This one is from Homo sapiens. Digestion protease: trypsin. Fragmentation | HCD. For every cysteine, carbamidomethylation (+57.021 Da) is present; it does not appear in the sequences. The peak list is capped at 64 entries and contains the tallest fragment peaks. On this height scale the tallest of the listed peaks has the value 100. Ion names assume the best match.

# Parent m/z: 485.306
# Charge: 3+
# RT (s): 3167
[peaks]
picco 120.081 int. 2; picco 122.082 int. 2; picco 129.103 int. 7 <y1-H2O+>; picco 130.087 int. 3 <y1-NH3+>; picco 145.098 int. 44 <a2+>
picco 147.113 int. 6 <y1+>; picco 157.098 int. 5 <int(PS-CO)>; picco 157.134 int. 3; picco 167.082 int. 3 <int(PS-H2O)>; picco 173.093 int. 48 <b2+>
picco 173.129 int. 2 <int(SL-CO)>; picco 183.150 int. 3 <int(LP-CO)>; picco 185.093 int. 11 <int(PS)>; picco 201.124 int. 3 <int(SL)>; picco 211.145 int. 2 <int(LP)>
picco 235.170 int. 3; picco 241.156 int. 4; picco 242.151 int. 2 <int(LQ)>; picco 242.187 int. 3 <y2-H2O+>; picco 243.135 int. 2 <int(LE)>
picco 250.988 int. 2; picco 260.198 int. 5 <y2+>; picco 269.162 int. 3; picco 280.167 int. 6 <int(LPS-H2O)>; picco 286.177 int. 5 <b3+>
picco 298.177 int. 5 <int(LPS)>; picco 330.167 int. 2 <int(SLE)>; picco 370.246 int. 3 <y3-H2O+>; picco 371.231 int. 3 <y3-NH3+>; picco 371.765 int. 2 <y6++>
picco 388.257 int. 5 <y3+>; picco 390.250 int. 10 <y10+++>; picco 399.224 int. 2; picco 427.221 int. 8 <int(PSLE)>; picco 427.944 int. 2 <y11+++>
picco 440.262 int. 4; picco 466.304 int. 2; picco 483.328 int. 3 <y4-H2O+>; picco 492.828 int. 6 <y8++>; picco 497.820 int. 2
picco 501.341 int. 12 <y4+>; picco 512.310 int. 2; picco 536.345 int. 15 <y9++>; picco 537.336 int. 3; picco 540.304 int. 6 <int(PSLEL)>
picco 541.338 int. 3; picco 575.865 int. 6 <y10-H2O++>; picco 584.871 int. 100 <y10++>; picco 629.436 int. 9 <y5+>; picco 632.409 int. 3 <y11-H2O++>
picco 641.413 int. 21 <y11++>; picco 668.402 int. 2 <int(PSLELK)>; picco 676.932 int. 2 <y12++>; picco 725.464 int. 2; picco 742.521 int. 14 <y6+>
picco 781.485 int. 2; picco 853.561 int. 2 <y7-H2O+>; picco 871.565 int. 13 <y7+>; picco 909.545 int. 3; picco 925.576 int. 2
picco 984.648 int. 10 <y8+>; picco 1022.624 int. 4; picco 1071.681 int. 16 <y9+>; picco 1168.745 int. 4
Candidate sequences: {"TALPSLELKLQLK": "99%"}
Mods: none; Calculated monoisotopic mass: 1452.8916 Da; Intensity explained: 90%; Cleavages seen: 12 of 12; Protein: ATP synthase subunit s, mitochondrial (DMAC2L, Q99766); Position in protein: 188-200; Precursor neutral mass: 1452.896 Da